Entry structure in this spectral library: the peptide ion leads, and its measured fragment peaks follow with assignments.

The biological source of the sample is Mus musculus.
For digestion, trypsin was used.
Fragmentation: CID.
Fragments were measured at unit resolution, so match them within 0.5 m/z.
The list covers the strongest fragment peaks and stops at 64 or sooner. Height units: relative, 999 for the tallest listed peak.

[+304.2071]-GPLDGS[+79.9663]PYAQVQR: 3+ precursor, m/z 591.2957
303.2[130] y2+
310.6[72]
372.7[95]
402.5[210]
407.4[87] b6-H3PO4++
431.4[280] y7++ or a2+
432.8[349]
436.4[114]
441.9[158]
446.8[149]
451.2[516]
452.2[153]
455.9[210] b7-H3PO4++
490.0[96]
494.5[232]
505.5[59]
514.9[90] y8++
523.4[126]
526.3[92]
527.0[68]
528.3[153]
529.3[65]
530.3[291] y4+
532.0[67]
537.0[69]
537.7[134]
542.3[309]
543.0[119]
544.1[259]
547.0[504]
548.3[170]
549.3[77]
552.8[468]
564.0[305]
566.8[999]
570.0[156]
572.5[299] b3+
574.2[73]
576.6[394]
579.7[290]
581.6[89]
582.5[101]
598.7[60]
601.3[227] y5+
603.1[133]
612.4[328]
619.3[61]
621.7[184] b9++
628.0[116]
636.9[78] b10-H3PO4++
637.9[97]
656.0[76]
661.2[109]
675.6[87]
677.1[73]
677.9[61]
686.1[137]
687.3[204] b4+
688.4[60] b4+ iso1
727.2[62]
735.4[172] b11++
760.3[86]
764.4[177] y6+
813.4[102]
Match confidence: firm, 99%

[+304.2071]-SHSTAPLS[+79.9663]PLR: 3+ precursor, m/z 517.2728
221.2[52]
242.2[40]
251.2[74]
265.4[73]
274.7[49]
294.9[56]
308.7[142] b3++
332.7[88]
341.1[67]
350.3[340]
359.2[149] b4++
359.9[41]
371.8[53]
372.8[87] y6-H2O++
376.8[54]
380.7[55]
382.0[292] y6++
385.8[821] b5-H2O++
392.3[41] b1+
394.8[442] b5++
418.2[102]
430.7[70]
437.2[110]
439.1[35]
442.4[41]
450.3[38]
451.2[128]
452.1[412]
453.2[70]
463.3[108]
464.4[46]
468.5[144]
472.8[551]
478.7[651]
489.3[44]
491.1[49]
492.8[266]
494.4[41]
496.3[88]
499.1[82]
500.0[201] b7++
501.4[52] a2+
502.4[135] y9-H2O++
505.4[999]
507.1[66]
508.3[242]
511.3[629]
525.4[70]
529.2[83] b2+
534.2[158] y4-H2O+ or b8-H3PO4++
534.8[92]
548.4[45]
549.9[87]
639.3[53] b10-H3PO4++
646.5[77]
648.0[46]
648.7[60]
649.3[43]
664.4[277] y6-H3PO4+
665.4[106]
762.3[314] y6+
763.4[136] y6+ iso1
788.4[102] b5+
833.4[56] y7+
Match confidence: firm, 99%

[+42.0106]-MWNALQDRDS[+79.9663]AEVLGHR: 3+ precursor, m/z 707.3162
301.2[131]
369.2[201] y3+
451.3[404]
474.6[204]
482.3[246] y4+
538.5[199]
545.2[313] b4+
561.6[133]
566.4[173]
579.9[356]
581.4[183] y5+
608.7[186]
610.3[149] y10++
611.3[339]
617.3[539]
618.9[119] y11-H3PO4++
621.4[145] b10-H3PO4++
638.7[361]
642.5[154]
644.0[412]
649.6[999] b16+++ or y16+++
650.9[122]
653.5[280]
655.3[115]
656.7[414]
658.4[584] b5+
661.6[110]
662.4[184]
663.1[277]
665.2[122]
683.0[697] y12-H3PO4++
687.4[158]
688.4[128]
689.7[389]
692.5[184]
695.4[384]
696.5[145]
698.3[297]
719.4[124]
721.9[139]
723.5[343]
730.5[159]
731.7[120] y12++
739.4[210]
740.2[160]
762.3[131]
770.7[157] b12++ or b13-H3PO4++
772.7[317]
775.2[309] y14-H3PO4++
779.4[158]
780.4[135]
786.3[169] b6+
788.5[645] y13++
792.9[172]
815.3[182]
824.0[485] y14++
831.8[177]
832.4[125]
836.0[162]
845.4[146]
881.3[505] y15++
925.3[182]
974.2[264] y16++
1046.3[124]
Match confidence: firm, 99%